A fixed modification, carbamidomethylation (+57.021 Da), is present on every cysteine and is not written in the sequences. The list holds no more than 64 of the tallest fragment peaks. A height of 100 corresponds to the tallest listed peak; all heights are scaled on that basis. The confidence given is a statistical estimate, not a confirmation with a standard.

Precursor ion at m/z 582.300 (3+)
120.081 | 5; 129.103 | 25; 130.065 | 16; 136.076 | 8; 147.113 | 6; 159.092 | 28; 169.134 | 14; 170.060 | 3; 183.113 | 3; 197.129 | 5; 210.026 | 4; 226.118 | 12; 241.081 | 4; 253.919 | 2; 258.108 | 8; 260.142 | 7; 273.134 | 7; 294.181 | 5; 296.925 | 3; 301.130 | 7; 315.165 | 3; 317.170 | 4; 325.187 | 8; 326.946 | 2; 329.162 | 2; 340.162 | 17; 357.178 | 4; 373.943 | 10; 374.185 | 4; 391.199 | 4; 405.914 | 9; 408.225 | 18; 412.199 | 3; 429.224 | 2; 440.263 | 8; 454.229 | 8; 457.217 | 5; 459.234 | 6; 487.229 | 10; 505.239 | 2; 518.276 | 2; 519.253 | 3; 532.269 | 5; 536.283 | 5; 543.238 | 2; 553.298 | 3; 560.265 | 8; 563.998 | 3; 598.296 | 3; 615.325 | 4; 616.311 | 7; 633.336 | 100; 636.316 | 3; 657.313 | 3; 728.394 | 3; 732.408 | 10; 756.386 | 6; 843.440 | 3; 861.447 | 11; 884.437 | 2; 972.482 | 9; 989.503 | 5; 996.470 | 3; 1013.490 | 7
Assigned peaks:
120.081 imm. F
129.103 y(1)-H2O
147.113 y(1)
159.092 imm. W
169.134 PV-CO internal
197.129 PV internal
226.118 PQ internal
258.108 QE internal
260.142 b(2)
273.134 NW-CO internal
294.181 y(2)
301.130 NW internal
317.170 y(5)++
325.187 PVQ internal
329.162 b(5)++
340.162 PQN internal
357.178 VQE internal
374.185 b(3)
391.199 y(3)-NH3
408.225 y(3)
429.224 KNW internal
454.229 PVQE internal
487.229 PQNF internal
518.276 y(4)-H2O
519.253 y(4)-NH3
532.269 a(4)
536.283 y(4)
543.238 b(4)-NH3
553.298 PVQEV internal
560.265 b(4)
616.311 y(5)-NH3
633.336 y(5)
657.313 b(5)
728.394 a(6)
732.408 y(6)
756.386 b(6)
843.440 y(7)-H2O
861.447 y(7)
884.437 b(7)
972.482 y(8)-NH3
989.503 y(8)
996.470 b(8)-NH3
1013.490 b(8)
Suggested sequence: MKNWPVQEVPQNFK
ID confidence: very high
Not ruled out: none
Modified residues: none; Formula: C80H121N21O21S; Bonds covered: 12 of 13; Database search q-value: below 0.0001; Protein: Uncharacterized protein (LtaPh_3001100, A0A640KMV1); Protein positions: 26-39; Measured neutral mass: 1743.878 Da

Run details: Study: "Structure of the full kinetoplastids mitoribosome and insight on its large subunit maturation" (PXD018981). The study covers Leishmania tarentolae and Trypanosoma cruzi cruzi. Cryo-EM study of mitoribosomes purified from the kinetoplastid parasites Leishmania tarentolae and Trypanosoma cruzi. Proteomics of the purified mitoribosome samples identifies their protein composition. The two species are analysed separately, without a treatment comparison. Peptides were generated by digestion with trypsin. Acquisition instrument: Q Exactive.